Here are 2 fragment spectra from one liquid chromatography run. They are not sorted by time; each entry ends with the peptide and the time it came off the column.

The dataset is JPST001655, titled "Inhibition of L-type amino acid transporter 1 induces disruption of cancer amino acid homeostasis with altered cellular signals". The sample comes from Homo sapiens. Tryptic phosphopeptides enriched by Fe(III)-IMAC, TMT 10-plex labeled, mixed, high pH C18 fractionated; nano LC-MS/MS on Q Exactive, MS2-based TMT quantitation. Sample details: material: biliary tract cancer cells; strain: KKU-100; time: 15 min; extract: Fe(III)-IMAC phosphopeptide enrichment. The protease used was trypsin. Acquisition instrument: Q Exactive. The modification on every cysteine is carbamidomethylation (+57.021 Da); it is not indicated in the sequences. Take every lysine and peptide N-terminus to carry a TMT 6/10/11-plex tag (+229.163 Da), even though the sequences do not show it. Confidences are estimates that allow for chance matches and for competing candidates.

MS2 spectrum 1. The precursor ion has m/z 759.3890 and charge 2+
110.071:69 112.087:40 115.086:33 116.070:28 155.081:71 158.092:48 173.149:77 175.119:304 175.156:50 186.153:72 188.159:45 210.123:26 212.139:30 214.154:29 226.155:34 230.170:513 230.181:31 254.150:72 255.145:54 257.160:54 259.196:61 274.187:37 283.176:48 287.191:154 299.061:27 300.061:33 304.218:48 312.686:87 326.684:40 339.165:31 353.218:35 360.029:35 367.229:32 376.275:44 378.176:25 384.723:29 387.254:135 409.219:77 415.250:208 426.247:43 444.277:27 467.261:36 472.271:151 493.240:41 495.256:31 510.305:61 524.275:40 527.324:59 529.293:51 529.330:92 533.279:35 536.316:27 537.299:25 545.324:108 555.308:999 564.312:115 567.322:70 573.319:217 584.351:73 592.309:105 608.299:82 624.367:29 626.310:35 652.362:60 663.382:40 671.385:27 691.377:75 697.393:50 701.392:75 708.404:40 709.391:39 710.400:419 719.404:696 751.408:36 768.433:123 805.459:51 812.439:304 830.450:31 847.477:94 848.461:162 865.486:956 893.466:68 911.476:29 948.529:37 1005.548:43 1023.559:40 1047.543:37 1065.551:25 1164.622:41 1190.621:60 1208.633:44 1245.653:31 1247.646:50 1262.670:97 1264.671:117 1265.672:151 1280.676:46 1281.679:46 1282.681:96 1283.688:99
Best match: GQGT[Phospho]PPSGPGVVR
Certainty: high
Marked peaks: 555.31 is b4-H3PO4+ | 865.49 is y9+ | 230.17 is intact tag | 710.40 is precursor-H3PO4++ | 175.12 is y1+ | 415.25 is b2+ | 848.46 is y9-NH3+ | 287.19 is b1+ | 472.27 is b3+ | 387.25 is a2+ | 768.43 is y8+ | 847.48 is y9-H2O+ | 584.35 is y6+ | 254.15 is PGV internal | 155.08 is GP internal | 567.32 is y6-NH3+ | 893.47 is b8-H3PO4+ | 510.31 is y5-NH3+ | 259.20 is a1+ | 652.36 is b5-H3PO4+ | 527.32 is y5+ | 257.16 is y2-NH3+ | 158.09 is y1-NH3+ | 1005.55 is y11-H3PO4+ | 493.24 is PPSGPG internal | 112.09 is immonium R-NH3 | 1047.54 is b10-H3PO4+ | 274.19 is y2+ | 948.53 is y10-H3PO4+ | 751.41 is y8-NH3+ | 353.22 is PGVV internal | 495.26 is PSGPGV internal | 339.17 is PPSG internal | 384.72 is y8++ | 444.28 is a3+ | 671.39 is y7+
Recorded at 44.9 min

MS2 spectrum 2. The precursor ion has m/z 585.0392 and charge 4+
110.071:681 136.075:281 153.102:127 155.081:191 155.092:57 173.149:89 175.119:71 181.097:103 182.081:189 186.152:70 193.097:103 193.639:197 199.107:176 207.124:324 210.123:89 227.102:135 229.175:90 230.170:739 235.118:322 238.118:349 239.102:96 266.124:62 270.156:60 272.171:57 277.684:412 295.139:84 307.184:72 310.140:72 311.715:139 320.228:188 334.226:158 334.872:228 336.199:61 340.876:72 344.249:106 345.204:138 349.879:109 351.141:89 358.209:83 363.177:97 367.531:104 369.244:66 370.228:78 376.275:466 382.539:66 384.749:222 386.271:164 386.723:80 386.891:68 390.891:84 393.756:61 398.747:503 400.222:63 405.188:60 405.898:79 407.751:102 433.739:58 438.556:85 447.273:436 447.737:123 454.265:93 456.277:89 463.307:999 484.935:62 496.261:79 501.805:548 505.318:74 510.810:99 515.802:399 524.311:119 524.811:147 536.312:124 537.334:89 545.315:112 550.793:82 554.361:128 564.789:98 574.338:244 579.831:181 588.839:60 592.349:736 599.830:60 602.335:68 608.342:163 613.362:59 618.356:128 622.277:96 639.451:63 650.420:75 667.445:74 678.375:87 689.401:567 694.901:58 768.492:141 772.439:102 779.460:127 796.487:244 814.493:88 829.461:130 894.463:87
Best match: RVS[Phospho]LEPHQGPGT[Phospho]PESK
Certainty: high
Marked peaks: 463.31 is y2+ | 230.17 is intact tag | 592.35 is y3+ | 110.07 is immonium H | 689.40 is y4+ | 398.75 is b5-H3PO4++ | 376.28 is y1+ | 447.27 is b6-H3PO4++ | 277.68 is b3-H3PO4++ | 515.80 is b7-H3PO4++ | 207.12 is PH-CO internal | 235.12 is PH internal | 796.49 is b5-H3PO4+ | 574.34 is y3-H2O+ | 193.64 is b1++ | 155.08 is GP internal | 579.83 is b8-H3PO4++ | 199.11 is EP-CO internal | 386.27 is b1+ | 608.34 is b9-H3PO4++ | 334.23 is b4-H3PO4++ | 345.20 is y4++ | 227.10 is EP internal | 829.46 is y6-H3PO4+ | 554.36 is b3-H3PO4+ | 447.74 is b5++ | 772.44 is y5-H3PO4+ | 564.79 is b7++ | 363.18 is PHQ internal | 894.46 is b5+ | 438.56 is b9+++ | 386.72 is y5-H3PO4++ | 496.26 is b6++ | 667.45 is b4-H3PO4+ | 266.12 is HQ internal | 336.20 is y4-H2O++
Recorded at 52.6 min